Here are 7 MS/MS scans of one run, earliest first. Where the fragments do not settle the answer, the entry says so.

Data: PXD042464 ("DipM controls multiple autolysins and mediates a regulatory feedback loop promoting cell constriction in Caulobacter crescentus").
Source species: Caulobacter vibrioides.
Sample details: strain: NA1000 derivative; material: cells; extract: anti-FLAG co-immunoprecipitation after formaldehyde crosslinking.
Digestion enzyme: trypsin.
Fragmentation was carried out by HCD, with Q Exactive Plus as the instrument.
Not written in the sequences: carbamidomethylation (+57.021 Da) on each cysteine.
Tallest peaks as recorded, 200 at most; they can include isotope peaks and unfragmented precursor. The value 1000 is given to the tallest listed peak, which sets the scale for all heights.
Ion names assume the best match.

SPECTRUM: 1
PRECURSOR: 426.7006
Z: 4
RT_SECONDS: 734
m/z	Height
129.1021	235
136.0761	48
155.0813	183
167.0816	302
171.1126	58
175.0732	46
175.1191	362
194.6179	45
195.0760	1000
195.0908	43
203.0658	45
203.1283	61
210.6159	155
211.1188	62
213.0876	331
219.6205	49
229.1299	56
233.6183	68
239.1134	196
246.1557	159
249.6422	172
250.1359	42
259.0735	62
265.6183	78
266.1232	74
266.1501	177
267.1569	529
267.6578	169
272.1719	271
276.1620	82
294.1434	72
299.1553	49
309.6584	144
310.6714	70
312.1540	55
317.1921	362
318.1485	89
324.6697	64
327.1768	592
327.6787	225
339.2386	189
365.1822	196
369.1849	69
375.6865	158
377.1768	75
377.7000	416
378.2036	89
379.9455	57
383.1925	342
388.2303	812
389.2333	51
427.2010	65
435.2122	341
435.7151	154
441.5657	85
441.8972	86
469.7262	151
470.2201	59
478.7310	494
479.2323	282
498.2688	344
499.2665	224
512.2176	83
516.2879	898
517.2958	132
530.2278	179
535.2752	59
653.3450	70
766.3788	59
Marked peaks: no assignments
Peptide call: none found

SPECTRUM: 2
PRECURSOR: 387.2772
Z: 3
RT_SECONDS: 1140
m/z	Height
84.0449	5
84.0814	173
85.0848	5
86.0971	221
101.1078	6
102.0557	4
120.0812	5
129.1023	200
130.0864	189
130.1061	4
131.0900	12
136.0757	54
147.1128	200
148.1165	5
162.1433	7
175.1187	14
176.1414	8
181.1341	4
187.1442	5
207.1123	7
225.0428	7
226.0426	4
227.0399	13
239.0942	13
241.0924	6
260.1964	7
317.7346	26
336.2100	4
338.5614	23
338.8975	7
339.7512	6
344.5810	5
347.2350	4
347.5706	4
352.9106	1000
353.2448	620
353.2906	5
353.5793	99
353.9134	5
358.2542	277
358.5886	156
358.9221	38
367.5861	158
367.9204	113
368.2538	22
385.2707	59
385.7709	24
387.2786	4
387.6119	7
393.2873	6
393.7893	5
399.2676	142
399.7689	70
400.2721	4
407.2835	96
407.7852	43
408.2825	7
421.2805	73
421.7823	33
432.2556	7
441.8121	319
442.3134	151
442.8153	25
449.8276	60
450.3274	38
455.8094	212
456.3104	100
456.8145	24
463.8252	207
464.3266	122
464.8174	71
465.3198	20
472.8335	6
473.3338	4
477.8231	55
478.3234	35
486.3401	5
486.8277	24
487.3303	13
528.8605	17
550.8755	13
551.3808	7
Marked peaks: no assignments
Peptide call: unassigned

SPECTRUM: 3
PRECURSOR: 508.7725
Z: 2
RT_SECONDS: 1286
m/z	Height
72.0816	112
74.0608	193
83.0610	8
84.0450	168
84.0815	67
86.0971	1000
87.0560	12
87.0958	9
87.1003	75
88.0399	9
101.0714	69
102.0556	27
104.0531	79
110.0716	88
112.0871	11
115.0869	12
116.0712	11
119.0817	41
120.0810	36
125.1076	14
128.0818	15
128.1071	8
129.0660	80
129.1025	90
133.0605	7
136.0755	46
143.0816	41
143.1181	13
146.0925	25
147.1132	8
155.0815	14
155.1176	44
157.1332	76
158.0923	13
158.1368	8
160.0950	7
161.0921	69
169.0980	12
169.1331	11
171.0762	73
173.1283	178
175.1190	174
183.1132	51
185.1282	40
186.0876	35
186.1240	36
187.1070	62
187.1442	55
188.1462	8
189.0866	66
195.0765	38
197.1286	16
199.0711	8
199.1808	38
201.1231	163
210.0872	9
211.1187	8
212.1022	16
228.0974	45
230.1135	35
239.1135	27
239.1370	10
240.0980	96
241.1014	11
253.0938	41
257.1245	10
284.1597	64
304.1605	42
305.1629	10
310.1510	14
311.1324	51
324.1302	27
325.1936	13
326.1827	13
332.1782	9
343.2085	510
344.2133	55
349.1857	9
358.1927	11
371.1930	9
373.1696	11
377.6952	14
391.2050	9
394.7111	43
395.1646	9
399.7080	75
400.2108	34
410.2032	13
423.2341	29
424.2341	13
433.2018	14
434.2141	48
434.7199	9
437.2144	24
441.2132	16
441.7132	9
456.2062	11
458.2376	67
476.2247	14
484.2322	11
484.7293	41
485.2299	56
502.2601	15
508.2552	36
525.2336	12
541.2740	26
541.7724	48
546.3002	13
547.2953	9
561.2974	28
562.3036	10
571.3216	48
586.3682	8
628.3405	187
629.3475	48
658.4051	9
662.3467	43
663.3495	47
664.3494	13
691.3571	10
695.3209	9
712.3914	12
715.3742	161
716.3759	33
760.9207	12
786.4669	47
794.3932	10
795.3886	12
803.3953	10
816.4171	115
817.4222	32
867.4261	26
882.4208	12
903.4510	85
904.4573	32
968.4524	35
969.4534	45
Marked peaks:
mz,ion
175.1190,y1
304.1605,y2
816.4171,y7
903.4510,y8
201.1231,b2
158.0923,y1-17
399.7080,y7-18^2
183.1132,b2-18
173.1283,a2
72.0816,Imm-V
84.0450,Imm-E-18
86.0971,Imm-L/I
87.0560,Imm-N
88.0399,Imm-D
102.0556,Imm-E
112.0871,Imm-R-17
87.1003,Imm-L/I M+1
305.1629,y2 M+1
400.2108,y7-18^2 M+1
817.4222,y7 M+1
904.4573,y8 M+1
Peptide call: ISNVDLAER
Estimated confidence: 25%

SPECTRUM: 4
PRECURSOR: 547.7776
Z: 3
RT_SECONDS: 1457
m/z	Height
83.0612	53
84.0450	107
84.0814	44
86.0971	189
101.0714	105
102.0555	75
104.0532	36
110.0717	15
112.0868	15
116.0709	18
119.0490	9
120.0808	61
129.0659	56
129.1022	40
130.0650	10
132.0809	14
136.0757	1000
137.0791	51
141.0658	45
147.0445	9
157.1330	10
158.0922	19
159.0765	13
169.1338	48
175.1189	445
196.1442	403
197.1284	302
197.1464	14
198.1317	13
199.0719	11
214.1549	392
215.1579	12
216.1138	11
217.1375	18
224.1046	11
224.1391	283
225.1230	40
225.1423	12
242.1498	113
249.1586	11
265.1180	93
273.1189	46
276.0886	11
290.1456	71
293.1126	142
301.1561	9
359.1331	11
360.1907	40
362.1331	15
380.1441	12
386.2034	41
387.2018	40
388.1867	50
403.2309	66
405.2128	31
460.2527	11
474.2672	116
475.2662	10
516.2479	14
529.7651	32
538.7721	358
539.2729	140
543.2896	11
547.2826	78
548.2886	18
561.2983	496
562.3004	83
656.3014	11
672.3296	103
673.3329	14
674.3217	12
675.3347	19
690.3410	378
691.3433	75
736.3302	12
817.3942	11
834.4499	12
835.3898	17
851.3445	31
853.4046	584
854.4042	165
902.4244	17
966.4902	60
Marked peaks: no assignments
Peptide call: no reliable match
Some peaks fit a peptide that may have been co-isolated: QLYESALDR, charge 2, m/z 547.78; its peaks: y1 175.1189, b2 242.1498, y2 290.1456, y3 403.2309, b3 405.2128, y4 474.2672, y5 561.2983, y6 690.3410, y7 853.4046, y8 966.4902

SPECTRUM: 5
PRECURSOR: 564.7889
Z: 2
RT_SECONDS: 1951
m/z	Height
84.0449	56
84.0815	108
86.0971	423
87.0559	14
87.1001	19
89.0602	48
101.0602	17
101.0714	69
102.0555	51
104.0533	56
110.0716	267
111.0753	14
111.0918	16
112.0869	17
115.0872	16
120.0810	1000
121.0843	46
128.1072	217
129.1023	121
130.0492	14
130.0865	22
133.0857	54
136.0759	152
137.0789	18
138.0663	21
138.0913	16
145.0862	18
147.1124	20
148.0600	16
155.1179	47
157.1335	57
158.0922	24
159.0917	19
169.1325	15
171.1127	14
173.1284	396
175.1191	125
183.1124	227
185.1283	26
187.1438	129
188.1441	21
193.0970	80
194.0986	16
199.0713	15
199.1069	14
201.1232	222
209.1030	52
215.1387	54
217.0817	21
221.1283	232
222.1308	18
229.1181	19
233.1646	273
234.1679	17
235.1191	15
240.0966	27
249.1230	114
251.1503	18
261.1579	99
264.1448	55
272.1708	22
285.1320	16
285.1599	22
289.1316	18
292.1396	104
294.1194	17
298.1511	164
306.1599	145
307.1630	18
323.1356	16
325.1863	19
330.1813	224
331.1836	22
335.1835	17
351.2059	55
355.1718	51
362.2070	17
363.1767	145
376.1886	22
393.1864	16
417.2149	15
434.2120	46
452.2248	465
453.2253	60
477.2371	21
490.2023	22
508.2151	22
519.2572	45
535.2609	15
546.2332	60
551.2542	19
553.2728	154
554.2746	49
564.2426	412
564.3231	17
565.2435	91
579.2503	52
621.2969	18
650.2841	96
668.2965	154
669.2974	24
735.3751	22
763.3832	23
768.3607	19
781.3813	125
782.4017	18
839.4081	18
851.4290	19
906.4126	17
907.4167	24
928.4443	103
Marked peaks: no assignments
Peptide call: no reliable match

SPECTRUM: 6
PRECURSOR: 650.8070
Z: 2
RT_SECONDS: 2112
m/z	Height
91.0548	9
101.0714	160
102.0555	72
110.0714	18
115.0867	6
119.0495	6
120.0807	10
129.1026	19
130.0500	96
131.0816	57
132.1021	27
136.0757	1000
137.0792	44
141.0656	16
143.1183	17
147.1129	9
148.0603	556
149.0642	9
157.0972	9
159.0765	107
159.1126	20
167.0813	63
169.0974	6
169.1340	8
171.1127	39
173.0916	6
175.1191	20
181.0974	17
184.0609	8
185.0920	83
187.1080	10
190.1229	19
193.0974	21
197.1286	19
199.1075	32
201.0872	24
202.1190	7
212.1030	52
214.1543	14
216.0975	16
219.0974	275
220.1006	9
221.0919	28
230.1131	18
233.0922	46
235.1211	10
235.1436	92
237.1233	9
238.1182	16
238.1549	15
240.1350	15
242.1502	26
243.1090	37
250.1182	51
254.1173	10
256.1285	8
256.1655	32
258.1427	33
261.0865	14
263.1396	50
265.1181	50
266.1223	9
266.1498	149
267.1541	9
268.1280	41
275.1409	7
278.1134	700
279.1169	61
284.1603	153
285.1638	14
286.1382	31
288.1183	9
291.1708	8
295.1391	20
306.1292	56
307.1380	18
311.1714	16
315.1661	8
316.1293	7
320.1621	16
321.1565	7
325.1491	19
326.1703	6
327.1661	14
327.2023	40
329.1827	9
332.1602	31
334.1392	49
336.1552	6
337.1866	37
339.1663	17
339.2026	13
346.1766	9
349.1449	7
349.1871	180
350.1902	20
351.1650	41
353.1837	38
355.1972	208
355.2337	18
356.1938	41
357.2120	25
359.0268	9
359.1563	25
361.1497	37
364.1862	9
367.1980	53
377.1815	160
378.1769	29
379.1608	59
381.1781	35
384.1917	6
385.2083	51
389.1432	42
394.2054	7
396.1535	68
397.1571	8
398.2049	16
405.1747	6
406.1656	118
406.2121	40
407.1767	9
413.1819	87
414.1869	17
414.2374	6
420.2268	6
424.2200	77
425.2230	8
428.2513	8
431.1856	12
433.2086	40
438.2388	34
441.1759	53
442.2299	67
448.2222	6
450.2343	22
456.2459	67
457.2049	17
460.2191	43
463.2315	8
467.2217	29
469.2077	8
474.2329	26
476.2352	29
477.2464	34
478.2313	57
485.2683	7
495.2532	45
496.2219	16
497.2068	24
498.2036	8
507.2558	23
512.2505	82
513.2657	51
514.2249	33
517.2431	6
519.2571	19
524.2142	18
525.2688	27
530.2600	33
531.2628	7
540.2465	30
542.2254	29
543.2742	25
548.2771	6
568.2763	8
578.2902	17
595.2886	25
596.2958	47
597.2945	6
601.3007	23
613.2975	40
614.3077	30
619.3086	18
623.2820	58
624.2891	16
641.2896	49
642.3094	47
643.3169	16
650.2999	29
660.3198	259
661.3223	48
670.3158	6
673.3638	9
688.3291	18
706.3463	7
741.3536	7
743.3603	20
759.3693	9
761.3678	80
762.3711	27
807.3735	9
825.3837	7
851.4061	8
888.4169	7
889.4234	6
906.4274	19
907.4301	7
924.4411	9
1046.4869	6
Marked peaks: no assignments
Peptide call: unknown

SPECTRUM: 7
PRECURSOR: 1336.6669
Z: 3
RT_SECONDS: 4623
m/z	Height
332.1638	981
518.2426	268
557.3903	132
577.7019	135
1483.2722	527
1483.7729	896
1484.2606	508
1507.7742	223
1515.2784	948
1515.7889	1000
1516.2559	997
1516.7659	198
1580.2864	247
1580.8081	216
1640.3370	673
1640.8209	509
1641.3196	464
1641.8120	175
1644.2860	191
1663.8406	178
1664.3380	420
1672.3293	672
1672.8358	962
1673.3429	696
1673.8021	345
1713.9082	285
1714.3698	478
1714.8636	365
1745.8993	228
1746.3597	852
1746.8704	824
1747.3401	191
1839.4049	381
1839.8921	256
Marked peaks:
mz,ion
557.3903,y4
1515.2784,y29^2
1672.3293,y33^2
1745.8993,y34^2
332.1638,b3
518.2426,b4
1483.2722,y29-64^2
1640.3370,y33-64^2
1663.8406,y33-17^2
1483.7729,y29-64^2 M+1
1515.7889,y29^2 M+1
1664.3380,y33-17^2 M+1
1672.8358,y33^2 M+1
1673.3429,y33^2 M+2
Peptide call: M(ox)IAWFGGAEPVTAEGAM(ox)ALASAYQAIGQNPQATDLIRR
Estimated confidence: 60%